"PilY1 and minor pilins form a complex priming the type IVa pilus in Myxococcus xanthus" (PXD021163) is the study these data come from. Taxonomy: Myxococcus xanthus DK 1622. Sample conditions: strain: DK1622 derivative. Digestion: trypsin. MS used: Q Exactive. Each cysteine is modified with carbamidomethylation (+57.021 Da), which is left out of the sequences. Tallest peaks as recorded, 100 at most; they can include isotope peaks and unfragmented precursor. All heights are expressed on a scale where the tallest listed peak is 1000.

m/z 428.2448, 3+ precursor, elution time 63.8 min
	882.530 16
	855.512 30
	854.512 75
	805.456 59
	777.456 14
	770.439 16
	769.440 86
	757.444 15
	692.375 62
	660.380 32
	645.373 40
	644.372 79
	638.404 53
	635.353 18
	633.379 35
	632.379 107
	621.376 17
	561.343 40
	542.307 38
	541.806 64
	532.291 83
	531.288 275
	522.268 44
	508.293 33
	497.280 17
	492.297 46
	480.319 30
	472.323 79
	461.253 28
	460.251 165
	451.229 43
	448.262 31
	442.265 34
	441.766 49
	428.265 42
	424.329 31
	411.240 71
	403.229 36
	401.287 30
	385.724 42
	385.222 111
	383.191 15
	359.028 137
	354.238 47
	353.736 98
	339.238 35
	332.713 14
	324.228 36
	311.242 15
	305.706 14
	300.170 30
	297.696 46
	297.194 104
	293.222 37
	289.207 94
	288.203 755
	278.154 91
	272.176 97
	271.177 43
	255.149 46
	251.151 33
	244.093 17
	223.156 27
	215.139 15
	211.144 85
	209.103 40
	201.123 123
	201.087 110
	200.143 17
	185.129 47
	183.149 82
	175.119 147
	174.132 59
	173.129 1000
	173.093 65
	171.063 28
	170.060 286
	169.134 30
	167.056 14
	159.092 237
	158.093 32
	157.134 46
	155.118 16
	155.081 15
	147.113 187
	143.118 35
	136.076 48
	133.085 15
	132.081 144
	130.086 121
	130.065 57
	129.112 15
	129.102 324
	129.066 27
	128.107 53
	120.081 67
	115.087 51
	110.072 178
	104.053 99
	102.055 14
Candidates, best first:
#1 SLAELHALGIMK: 0.99
Mass error: +0.8 ppm
Peak assignments: 102.055 imm. E, 104.053 imm. M, 110.072 imm. H, 129.102 y1-H2O, 130.086 y1-NH3, 147.113 y1, 173.129 a2, 174.132 a2 isotope, 201.123 b2, 278.154 y2, 383.191 b4-H2O, 385.222 y7++, 385.724 y7++ isotope, 441.766 y8++, 442.265 y8++ isotope, 448.262 y4, 451.229 internal AELH, 497.280 y9-H2O++, 541.806 y10++, 542.307 y10++ isotope, 561.343 y5, 632.379 y6, 633.379 y6 isotope, 769.440 y7, 770.439 y7 isotope, 882.530 y8
Probably mixed in: WLKPLLAGDIR [z=3] - 175.119 y1, 288.203 y2, 300.170 b2, 403.229 y3, 428.265 b3, 460.251 y4, 531.288 y5, 638.404 b5, 644.372 y6, 854.512 y8